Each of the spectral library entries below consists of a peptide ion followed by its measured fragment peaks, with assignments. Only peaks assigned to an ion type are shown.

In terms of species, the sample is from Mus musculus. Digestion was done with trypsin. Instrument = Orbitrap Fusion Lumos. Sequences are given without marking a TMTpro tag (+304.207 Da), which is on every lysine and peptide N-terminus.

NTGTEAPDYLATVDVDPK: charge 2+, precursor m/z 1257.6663
    m/z 213.086 intensité 27 (PD internal)
    m/z 305.214 intensité 56 (cleaved tag)
    m/z 376.150 intensité 31 (PDY internal)
    m/z 391.260 intensité 10 (a1)
    m/z 419.257 intensité 103 (b1)
    m/z 447.187 intensité 13 (APDY internal)
    m/z 451.319 intensité 67 (y1)
    m/z 489.229 intensité 10 (PDYL internal)
    m/z 492.309 intensité 20 (a2)
    m/z 520.304 intensité 43 (b2)
    m/z 548.372 intensité 1000 (y2)
    m/z 549.326 intensité 17 (a3)
    m/z 560.271 intensité 21 (PDYLA internal)
    m/z 577.325 intensité 30 (b3)
    m/z 645.391 intensité 12 (y3-H2O)
    m/z 650.378 intensité 19 (a4)
    m/z 663.397 intensité 62 (y3)
    m/z 678.373 intensité 58 (b4)
    m/z 762.466 intensité 36 (y4)
    m/z 779.420 intensité 42 (a5)
    m/z 789.406 intensité 29 (b5-H2O)
    m/z 807.414 intensité 213 (b5)
    m/z 850.456 intensité 36 (a6)
    m/z 860.443 intensité 21 (b6-H2O)
    m/z 877.492 intensité 44 (y5)
    m/z 878.453 intensité 243 (b6)
    m/z 976.568 intensité 14 (y6)
    m/z 1077.611 intensité 17 (y7)
    m/z 1090.529 intensité 92 (b8)
    m/z 1148.639 intensité 11 (y8)
    m/z 1253.594 intensité 55 (b9)
    m/z 1349.661 intensité 11 (b10-NH3)
    m/z 1366.678 intensité 37 (b10)
    m/z 1437.708 intensité 18 (b11)
    m/z 1620.816 intensité 16 (b13-NH3)
How sure: confident

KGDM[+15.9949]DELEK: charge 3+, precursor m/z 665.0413
    m/z 305.214 intensité 698 (cleaved tag)
    m/z 369.263 intensité 75 (b1++)
    m/z 451.320 intensité 1000 (y1)
    m/z 580.363 intensité 285 (y2)
    m/z 693.447 intensité 301 (y3)
    m/z 737.516 intensité 133 (b1)
    m/z 822.488 intensité 560 (y4)
    m/z 909.566 intensité 951 (b3)
    m/z 937.520 intensité 152 (y5)
    m/z 1020.553 intensité 272 (y6-CH4SO)
    m/z 1107.632 intensité 479 (b5-CH4SO)
    m/z 1171.617 intensité 190 (b5)
    m/z 1192.607 intensité 321 (y8-CH4SO)
    m/z 1236.670 intensité 121 (b6-CH4SO)
    m/z 1300.669 intensité 257 (b6)
    m/z 1349.757 intensité 346 (b7-CH4SO)
    m/z 1478.796 intensité 208 (b8-CH4SO)
    m/z 1542.809 intensité 101 (b8)
How sure: confident